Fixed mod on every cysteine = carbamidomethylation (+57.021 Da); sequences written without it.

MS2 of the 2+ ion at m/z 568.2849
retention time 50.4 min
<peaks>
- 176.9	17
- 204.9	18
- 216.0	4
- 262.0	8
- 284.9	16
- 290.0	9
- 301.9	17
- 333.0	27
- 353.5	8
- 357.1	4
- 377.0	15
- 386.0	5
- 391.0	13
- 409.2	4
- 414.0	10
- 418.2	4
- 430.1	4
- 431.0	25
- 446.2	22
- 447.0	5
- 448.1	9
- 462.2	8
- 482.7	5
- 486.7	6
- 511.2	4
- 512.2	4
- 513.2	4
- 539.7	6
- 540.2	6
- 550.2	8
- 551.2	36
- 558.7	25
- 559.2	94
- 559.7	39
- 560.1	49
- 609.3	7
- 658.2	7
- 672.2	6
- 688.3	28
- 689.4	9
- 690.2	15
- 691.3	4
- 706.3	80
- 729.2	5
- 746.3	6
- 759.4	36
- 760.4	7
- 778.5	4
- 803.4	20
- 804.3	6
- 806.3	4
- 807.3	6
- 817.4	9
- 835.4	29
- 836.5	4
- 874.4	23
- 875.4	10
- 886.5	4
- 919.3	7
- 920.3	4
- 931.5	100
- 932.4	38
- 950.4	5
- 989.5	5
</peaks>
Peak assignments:
mz,ion
333.0,y3 +ADK
446.2,y4 +I
688.3,y6 +EI
759.4,y7 +A
931.5,y9 +GD
539.7,y10²⁺ +F
377.0,b4
448.1,b5 +A
690.2,b7 +EI
803.4,b8 +I
989.5,b10 +AD
430.1,b5-H2O
672.2,b7-H2O
874.4,y8 or b9
559.7,precursor-H2O²⁺
447.0,y4 13C
689.4,y6 13C
691.3,b7 13C
760.4,y7 13C
804.3,b8 13C
932.4,y9 13C
Ranking:
1) GFGDAEIIADK: 0.99
Precursor mass error: -0.4 ppm; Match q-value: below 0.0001; Order taken from the database: G3-D4, E6-I7, A9-D10

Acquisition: This sample is of Rhizobium cf. leguminosarum origin. Sample details: material: whole cell lysate; treatment: sulfoquinovose. The digestion used trypsin. The instrument was LTQ Orbitrap Elite, and the fragmentation method was CID. The fragment scans are low resolution (about ±0.5 m/z).